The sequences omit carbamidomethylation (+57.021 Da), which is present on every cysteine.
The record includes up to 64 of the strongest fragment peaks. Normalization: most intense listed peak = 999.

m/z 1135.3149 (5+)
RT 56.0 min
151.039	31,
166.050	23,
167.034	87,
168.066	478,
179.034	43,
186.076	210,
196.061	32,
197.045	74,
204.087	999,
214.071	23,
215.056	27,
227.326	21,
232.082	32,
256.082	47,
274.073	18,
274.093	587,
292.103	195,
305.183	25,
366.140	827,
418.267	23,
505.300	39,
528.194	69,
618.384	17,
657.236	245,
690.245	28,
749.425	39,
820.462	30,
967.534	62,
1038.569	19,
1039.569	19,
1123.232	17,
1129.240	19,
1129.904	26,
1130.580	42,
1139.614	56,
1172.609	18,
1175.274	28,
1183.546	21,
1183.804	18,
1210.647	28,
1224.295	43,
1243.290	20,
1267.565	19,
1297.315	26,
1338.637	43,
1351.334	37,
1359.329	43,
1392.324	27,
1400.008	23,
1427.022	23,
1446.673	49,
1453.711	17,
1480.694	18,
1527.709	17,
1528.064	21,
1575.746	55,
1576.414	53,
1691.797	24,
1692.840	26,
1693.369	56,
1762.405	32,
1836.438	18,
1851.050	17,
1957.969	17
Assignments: no assignments
Proposed peptides: no peptide assigned
Precursor neutral mass: 5671.538 Da

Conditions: Sample details: material: plasma. The digesting enzyme was trypsin. Fragmentation used: HCD.